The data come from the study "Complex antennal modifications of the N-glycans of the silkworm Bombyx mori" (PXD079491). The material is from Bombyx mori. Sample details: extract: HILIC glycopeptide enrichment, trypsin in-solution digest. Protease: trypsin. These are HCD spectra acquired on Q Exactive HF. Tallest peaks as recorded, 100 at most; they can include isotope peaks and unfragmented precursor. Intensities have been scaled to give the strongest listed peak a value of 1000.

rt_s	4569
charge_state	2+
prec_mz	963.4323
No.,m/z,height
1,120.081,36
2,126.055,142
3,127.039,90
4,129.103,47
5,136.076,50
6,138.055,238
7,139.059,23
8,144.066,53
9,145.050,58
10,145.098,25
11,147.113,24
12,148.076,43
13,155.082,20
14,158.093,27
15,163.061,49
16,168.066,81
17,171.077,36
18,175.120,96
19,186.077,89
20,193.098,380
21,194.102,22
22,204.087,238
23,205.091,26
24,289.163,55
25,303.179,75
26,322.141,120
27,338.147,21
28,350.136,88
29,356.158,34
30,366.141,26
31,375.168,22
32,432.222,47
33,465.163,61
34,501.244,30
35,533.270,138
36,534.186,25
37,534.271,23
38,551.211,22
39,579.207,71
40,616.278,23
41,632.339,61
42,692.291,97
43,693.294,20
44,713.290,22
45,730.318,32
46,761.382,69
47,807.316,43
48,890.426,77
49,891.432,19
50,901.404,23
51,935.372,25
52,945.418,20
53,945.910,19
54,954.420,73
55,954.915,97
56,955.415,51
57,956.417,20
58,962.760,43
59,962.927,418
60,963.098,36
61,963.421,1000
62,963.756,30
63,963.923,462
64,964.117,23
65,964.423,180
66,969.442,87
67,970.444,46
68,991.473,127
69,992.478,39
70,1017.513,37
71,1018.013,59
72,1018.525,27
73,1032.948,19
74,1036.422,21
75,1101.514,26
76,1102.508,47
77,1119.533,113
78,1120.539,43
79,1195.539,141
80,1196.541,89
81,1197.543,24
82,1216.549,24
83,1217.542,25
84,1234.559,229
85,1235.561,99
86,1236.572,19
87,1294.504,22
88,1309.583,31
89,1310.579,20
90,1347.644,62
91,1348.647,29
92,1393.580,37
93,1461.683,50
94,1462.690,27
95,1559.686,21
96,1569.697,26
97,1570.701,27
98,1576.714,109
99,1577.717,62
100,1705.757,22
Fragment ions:
y1 +R 175.120
y2 +Q 303.179
y3 +E 432.222
y4 +T 533.270
y5 +V 632.339
y6 +E 761.382
y7 +E 890.426
y8 +T 991.473
y9 +Q 1119.533
y10 +D 1234.559
y11 +L 1347.644
y12 +N 1461.683
y13 +D 1576.714
y14 +E 1705.757
b2 +[+57.0215]-YE 350.136
b3 +D 465.163
b4 +N 579.207
b5 +L 692.291
b6 +D 807.316
b7 +Q 935.372
b8 +T 1036.422
b10 +EE 1294.504
b11 +V 1393.580
y1-NH3 158.093
y9-H2O 1101.514
y9-NH3 1102.508
y10-H2O 1216.549
y10-NH3 1217.542
y13-NH3 1559.686
a1 193.098
a2 322.141
a4 551.211
precursor-H2O++ 954.420
precursor-NH3++ 954.915
precursor++ 963.421
imm Y 136.076
a1 M+1 194.102
y4 M+1 534.271
b5 M+1 693.294
y7 M+1 891.432
precursor-NH3++ M+1 955.415
precursor++ M+1 963.923
precursor++ M+2 964.423
y8 M+1 992.478
y9 M+1 1120.539
y10 M+1 1235.561
y10 M+2 1236.572
y11 M+1 1348.647
y12 M+1 1462.690
y13 M+1 1577.717
What it could be:
* [+57.0215]-YEDNLDQTEEVTEQR (prob. 85%)
Mods: carbamidomethylation on the N-terminus; Chemical formula: C78H120N22O35; Mass error: +11.1 ppm; Intensity explained: 62%; Bond coverage: 14 of 14; Protein: KETTIN (Bmkettin, Q8T103); Location: 4324-4338